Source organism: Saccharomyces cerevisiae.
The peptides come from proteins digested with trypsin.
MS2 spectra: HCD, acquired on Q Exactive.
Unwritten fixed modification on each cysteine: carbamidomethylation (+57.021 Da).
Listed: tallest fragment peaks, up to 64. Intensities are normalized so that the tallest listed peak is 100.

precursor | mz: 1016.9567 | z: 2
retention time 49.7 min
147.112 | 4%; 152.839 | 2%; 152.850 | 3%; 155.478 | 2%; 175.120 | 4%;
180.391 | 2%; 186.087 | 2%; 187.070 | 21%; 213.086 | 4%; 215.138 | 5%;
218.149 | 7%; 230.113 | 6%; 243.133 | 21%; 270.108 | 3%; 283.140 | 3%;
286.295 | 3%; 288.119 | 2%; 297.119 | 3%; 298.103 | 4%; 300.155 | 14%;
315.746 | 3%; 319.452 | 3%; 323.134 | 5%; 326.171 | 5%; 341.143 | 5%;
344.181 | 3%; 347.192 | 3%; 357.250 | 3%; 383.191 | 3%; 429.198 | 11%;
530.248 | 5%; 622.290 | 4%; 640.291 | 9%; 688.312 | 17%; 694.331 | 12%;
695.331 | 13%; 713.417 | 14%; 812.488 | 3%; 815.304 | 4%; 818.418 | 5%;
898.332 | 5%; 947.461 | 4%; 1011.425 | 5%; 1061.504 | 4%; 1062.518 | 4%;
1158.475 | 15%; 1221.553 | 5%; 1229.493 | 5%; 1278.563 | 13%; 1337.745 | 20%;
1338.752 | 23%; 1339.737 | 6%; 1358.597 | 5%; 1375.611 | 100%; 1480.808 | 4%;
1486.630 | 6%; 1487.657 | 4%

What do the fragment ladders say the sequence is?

A precursor at m/z 1016.9567 with charge 2+ means a neutral mass of 2031.899 Da.

y series, reading in from the C-terminus, initial value water plus a proton (19.018):
y1 147.112: +128.094 = K
y2 218.149: +71.037 = A
y3 347.192: +129.043 = E
y 818.418: +471.226 = an unresolved gap
y 947.461: +129.043 = E
y 1061.504: +114.043 = N
y 1221.553: +160.049 = C(+57.02)
y 1278.563: +57.010 = G
y 1375.611: +97.048 = P
End of the y ladder to MH+: 657.30 = an unresolved gap

b series, read from the N-terminus, beginning at a proton (1.007):
b 187.070: +186.063 = possibly W, or A + D, or E + G (order not shown)
b 300.155: +113.085 = L/I
b 429.198: +129.043 = E
b 530.248: +101.050 = T

Between the cleavages of b 530.248 and y 1375.611, by the precursor mass: 128.05 = Q

That gives <gap 186.063>LETQPGCNE<gap 471.226>EAK; these steps do not settle the rest. Leu and Ile weigh the same, so both are written L.

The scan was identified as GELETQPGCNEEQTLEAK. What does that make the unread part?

GE accounts for the 186.063 gap (calc. 186.064).
EQTL accounts for the 471.226 gap (calc. 471.233).
Peptide mass: 2031.906 Da (calculated).

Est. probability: 0.99
Explained peaks:
m/z 1375.611: y12
m/z 187.070: b2
m/z 243.133: internal EL
m/z 688.312: y12 2+
m/z 300.155: b3
m/z 1278.563: y11
m/z 429.198: b4
m/z 640.291: b6-H2O
m/z 218.149: y2
m/z 230.113: internal TQ
m/z 1486.630: y13-NH3
m/z 326.171: internal LET-H2O
m/z 1221.553: y10
m/z 530.248: b5
m/z 818.418: y7
m/z 1358.597: y12-NH3
m/z 215.138: internal TL
m/z 947.461: y8
m/z 1061.504: y9
m/z 147.112: y1
m/z 347.192: y3
m/z 283.140: internal QPG
m/z 344.181: internal LET